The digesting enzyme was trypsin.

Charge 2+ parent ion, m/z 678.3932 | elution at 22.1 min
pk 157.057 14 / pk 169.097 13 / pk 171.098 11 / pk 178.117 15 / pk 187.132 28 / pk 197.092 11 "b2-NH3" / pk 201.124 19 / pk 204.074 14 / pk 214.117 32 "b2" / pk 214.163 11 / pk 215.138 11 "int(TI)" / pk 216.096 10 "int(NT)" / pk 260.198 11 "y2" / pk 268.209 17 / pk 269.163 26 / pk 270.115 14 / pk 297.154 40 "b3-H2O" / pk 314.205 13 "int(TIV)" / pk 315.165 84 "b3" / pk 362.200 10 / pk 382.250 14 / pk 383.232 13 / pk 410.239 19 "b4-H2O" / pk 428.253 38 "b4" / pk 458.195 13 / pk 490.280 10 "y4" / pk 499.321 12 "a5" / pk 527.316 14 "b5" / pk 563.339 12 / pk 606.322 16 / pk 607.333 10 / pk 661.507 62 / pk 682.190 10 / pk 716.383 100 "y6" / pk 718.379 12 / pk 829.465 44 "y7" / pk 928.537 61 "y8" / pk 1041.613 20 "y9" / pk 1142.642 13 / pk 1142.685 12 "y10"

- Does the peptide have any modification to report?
  None to report.

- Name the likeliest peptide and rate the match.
  VNTIVIPETELK, probability 0.99

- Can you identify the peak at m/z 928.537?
  That's y8 at m/z 928.537, in other words the last 8 residues (VIPETELK), charge 1+.